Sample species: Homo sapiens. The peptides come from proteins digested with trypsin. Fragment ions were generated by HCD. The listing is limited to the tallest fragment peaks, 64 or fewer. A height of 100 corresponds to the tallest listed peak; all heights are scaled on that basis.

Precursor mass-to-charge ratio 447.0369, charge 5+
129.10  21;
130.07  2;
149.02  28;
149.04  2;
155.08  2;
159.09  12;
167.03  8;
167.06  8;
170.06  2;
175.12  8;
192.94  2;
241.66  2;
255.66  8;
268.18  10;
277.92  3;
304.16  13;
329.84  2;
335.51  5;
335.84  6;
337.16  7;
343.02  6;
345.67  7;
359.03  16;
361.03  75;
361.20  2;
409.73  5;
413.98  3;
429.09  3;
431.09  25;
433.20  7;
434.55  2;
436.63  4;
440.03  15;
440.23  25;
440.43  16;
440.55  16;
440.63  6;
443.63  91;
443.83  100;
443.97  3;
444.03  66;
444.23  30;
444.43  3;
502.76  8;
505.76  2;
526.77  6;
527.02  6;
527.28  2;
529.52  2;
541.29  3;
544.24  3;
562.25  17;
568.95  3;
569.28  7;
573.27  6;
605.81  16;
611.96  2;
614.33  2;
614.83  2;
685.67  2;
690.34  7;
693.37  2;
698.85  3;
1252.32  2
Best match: KRLESQREAEWKKEEER, near certain
Elemental formula: C94H155N31O32
Calculated monoisotopic mass: 2230.1454 Da
Mass error: +1.2 ppm
Explained intensity: 57%
Bond coverage: 9 of 16
From protein: DDRGK domain-containing protein 1 (DDRGK1, Q96HY6)
Taxon: Homo sapiens
Stretches of unproven order: K1-L3, S5-E10
Fragment annotation: 175.12 y1 +R, 304.16 y2 +E, 433.20 y3 +E, 562.25 y4 +E, 690.34 y5 +K, 345.67 y5^2, 409.73 y6^2 +K, 502.76 y7^2 +W, 335.51 y7^3, 568.95 y13^3, 611.96 y14^3 +E, 614.33 b10^2, 544.24 y4-H2O, 337.16 y5-NH3^2, 268.18 b2-NH3, 255.66 b4-NH3^2, 541.29 b9-NH3^2, 605.81 b10-NH3^2, 698.85 b11-NH3^2, 443.63 precursor-NH3^5, 159.09 immonium W, 335.84 y7^3 13C, 443.83 precursor-NH3^5 13C, 444.03 precursor-NH3^5 13C2, 444.23 precursor-NH3^5 13C3, 614.83 b10^2 13C